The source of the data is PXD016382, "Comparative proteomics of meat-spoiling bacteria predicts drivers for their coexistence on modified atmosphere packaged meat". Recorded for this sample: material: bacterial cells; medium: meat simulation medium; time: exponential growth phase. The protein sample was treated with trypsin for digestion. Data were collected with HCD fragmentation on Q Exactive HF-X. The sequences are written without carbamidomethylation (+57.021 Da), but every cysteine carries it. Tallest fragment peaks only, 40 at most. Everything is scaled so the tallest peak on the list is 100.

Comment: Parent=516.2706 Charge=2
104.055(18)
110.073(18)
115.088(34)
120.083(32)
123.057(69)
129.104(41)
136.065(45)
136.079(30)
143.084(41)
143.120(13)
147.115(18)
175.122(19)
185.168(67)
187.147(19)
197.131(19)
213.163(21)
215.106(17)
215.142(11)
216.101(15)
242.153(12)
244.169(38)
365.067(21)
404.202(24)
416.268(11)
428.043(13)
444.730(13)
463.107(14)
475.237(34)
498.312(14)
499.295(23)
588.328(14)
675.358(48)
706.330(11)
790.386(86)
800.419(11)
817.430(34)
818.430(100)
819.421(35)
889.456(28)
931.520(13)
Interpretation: AAVDSLACPK
Match confidence: 0.99
Formula: C43H74N12O15S | Error: +14.4 ppm | Intensity explained: 37% | Bonds covered: 8 of 9 | Organism: Carnobacterium divergens | Measured neutral mass: 1030.527 Da
Fragment annotation: y1 at 147.115, y2 at 244.169, y3 at 404.202, y4 at 475.237, y5 at 588.328, y6 at 675.358, y7 at 790.386, y8 at 889.456, b2 at 143.084, b3 at 242.153, y1-H2O at 129.104, a2 at 115.088